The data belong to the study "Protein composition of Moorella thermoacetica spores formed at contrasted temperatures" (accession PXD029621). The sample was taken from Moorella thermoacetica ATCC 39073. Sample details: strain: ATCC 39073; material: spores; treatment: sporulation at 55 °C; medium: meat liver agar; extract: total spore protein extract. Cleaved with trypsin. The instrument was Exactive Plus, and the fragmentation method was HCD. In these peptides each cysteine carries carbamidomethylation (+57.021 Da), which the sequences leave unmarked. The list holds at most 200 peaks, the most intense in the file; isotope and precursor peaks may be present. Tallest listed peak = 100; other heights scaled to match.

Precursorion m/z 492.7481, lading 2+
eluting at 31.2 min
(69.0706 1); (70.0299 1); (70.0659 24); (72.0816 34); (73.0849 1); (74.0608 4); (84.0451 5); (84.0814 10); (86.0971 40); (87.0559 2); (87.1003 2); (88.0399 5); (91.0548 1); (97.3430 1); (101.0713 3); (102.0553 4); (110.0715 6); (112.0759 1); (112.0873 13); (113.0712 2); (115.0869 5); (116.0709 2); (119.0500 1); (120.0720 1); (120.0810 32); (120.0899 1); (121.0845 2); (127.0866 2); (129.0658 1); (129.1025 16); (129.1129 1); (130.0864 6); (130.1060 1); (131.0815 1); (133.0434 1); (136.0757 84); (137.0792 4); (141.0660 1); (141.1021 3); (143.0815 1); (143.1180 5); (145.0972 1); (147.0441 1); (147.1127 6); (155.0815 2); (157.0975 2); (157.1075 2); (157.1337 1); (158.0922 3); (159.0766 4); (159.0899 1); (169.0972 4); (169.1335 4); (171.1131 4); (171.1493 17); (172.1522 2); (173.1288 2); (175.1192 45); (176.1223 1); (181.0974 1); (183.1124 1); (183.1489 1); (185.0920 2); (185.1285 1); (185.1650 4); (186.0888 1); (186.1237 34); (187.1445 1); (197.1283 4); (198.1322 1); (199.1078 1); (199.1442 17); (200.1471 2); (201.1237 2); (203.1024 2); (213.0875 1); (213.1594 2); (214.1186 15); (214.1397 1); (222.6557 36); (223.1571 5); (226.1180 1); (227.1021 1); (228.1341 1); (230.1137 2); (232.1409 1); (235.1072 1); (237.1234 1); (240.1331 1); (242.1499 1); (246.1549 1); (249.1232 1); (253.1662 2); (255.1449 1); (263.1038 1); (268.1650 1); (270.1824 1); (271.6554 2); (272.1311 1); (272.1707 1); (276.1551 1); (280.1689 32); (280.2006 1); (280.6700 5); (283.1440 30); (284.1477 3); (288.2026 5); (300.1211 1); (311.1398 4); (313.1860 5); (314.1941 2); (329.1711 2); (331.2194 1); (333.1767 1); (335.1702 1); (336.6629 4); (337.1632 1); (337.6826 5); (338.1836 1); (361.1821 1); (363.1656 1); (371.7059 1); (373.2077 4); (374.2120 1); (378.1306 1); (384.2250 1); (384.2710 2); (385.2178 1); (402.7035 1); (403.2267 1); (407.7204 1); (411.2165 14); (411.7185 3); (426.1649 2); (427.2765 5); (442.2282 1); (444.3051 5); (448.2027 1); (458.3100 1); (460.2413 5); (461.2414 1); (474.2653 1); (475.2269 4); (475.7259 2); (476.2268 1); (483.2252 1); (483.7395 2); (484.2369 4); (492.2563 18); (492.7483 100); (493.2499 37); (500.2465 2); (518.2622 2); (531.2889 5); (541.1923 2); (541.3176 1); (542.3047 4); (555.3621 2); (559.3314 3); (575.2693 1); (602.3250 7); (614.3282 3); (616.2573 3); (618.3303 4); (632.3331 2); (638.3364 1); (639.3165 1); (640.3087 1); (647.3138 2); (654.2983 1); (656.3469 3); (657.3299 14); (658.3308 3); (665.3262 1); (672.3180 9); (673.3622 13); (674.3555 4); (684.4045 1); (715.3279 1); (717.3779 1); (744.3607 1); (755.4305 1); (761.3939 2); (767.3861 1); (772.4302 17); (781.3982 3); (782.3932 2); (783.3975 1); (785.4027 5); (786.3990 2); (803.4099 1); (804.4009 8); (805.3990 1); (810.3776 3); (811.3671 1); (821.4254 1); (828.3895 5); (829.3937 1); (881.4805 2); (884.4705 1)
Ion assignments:
175.1192 → y1 +R
331.2194 → y2 +R
444.3051 → y3 +L
559.3314 → y4 +D
280.1689 → y4^2
674.3555 → y5 +D
337.6826 → y5^2
821.4254 → y6 +F
411.2165 → y6^2
311.1398 → b2 +YF
426.1649 → b3 +D
541.1923 → b4 +D
810.3776 → b6 +LR
157.1075 → y1-H2O
158.0922 → y1-NH3
314.1941 → y2-NH3
427.2765 → y3-NH3
541.3176 → y4-H2O
542.3047 → y4-NH3
271.6554 → y4-NH3^2
656.3469 → y5-H2O
657.3299 → y5-NH3
329.1711 → y5-NH3^2
803.4099 → y6-H2O
804.4009 → y6-NH3
402.7035 → y6-NH3^2
283.1440 → a2
483.7395 → parent-H2O^2
484.2369 → parent-NH3^2
492.7483 → parent^2
235.1072 → internal FD-CO
263.1038 → internal FD
378.1306 → internal FDD
385.2178 → internal DLR
500.2465 → internal DDLR
86.0971 → immonium L/I
88.0399 → immonium D
112.0873 → immonium R-NH3
120.0810 → immonium F
129.1129 → immonium R
136.0757 → immonium Y
87.1003 → immonium L/I+i
121.0845 → immonium F+i
137.0792 → immonium Y+i
176.1223 → y1+i
280.6700 → y4^2+i
284.1477 → a2+i
338.1836 → y5^2+i
411.7185 → y6^2+i
493.2499 → parent^2+i
658.3308 → y5-NH3+i
805.3990 → y6-NH3+i
Peptide matches: {"YFDDLRR": "99%"}
Molecular formula: C44H65N13O13; Calculated monoisotopic mass: 983.4825 Da; Error: -0.8 ppm; Cleavages seen: 6 of 6; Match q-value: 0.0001; Observed mass: 983.482 Da; Order taken from the database: none
Likely co-fragmented peptide: NVVAAGLADR, 2+, precursor 493.27. Ions: b2 214.1186, b3 313.1860, y3 361.1821, b4 384.2250, y4 474.2653, y5 531.2889, y6 602.3250, y7 673.3622, y8 772.4302